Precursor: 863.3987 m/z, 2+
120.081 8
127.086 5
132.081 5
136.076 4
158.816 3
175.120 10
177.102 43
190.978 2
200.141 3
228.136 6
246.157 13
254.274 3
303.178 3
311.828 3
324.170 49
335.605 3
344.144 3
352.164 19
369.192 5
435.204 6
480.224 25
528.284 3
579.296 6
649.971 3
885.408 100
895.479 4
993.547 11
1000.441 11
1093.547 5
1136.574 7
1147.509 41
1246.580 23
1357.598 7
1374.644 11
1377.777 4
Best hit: [+57.0215]-FFQVFDPTYYDAR
Reliability: favoured, 65%
What each peak is: imm(F) 120.081, imm(Y) 136.076, y1 175.120, a1 177.102, int. QV-CO 200.141, int. QV 228.136, y2 246.157, a2 324.170, b2 352.164, b3 480.224, b4 579.296, y7 885.408, y8 1000.441, y9 1147.509, y10 1246.580, y11-NH3 1357.598, y11 1374.644

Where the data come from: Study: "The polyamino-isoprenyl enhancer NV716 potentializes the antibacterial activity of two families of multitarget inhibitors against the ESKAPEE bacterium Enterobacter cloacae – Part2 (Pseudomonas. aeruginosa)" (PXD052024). The sample was prepared from Pseudomonas aeruginosa BWHPSA046. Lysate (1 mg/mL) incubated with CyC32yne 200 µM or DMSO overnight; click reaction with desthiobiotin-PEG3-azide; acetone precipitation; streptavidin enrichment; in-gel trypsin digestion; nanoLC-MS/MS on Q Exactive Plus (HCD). The sample: strain: PAO1; material: total cell lysate; extract: streptavidin enrichment of desthiobiotin-clicked proteins. Proteolysis was carried out with trypsin. Source instrument: Q Exactive Plus. Peaks come from MaxQuant's processed lists, in which most multiply charged fragments are given as 1+.